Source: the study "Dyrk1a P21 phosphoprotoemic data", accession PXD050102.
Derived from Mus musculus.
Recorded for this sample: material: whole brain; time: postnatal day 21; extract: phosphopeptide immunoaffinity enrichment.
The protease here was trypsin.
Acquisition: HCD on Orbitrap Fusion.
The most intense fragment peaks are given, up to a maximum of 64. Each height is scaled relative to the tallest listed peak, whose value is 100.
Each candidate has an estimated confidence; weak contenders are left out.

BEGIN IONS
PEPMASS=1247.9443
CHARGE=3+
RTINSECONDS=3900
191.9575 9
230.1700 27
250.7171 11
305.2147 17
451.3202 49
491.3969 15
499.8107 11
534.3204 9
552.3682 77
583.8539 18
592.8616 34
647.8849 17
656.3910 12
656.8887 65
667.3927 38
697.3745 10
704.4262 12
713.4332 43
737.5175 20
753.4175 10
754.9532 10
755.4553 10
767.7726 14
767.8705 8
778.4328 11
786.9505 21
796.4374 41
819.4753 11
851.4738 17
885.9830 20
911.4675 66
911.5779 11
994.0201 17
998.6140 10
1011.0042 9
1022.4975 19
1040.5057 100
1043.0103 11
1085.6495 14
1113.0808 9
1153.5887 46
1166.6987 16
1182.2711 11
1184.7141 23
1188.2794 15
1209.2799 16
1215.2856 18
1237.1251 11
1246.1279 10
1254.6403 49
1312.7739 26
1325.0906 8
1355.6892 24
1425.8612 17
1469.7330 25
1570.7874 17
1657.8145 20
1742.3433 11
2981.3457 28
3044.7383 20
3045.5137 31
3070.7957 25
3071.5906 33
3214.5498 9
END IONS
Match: (+304.21)-K(+304.21)SSSSVQLM(+15.99)ES(+79.97)SESTNTTIEDEDTK(+304.21) (prob. 0.95)
Modifications: a TMTpro tag on the N-terminus, a TMTpro tag on K1, oxidation on M9, phosphorylation on S11 and a TMTpro tag on K25
Molecular formula: C132[13C]21H257N32[15N]6O64PS
Calculated monoisotopic mass: 3740.8009 Da
Precursor error: +2.7 ppm
Share of listed intensity explained: 73%
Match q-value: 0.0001
Species: Mus musculus
Measured neutral mass: 3740.811 Da
Stretches of unproven order: S11-E13
Matched peaks:
mz,ion
451.32,y1
552.37,y2
667.39,y3
796.44,y4
911.47,y5
1040.51,y6
1153.59,y7
1254.64,y8
1355.69,y9
1469.73,y10
1570.79,y11
1657.81,y12
737.52,b1
911.58,b3
998.61,b4
499.81,b4(2+)
1085.65,b5
1184.71,b6
592.86,b6(2+)
1312.77,b7
656.89,b7(2+)
1425.86,b8
713.43,b8(2+)
786.95,b9(2+)
851.47,b10(2+)
1043.01,b13(2+)
778.43,y4-H2O
1022.50,y6-H2O
534.32,b5-H2O(2+)
1166.70,b6-H2O
583.85,b6-H2O(2+)
647.88,b7-H2O(2+)
704.43,b8-H2O(2+)
885.98,b11-H3PO4(2+)
994.02,b13-H3PO4(2+)
1246.13,b18-H3PO4(2+)
1215.29,p-H3PO4(3+)
305.21,whole tag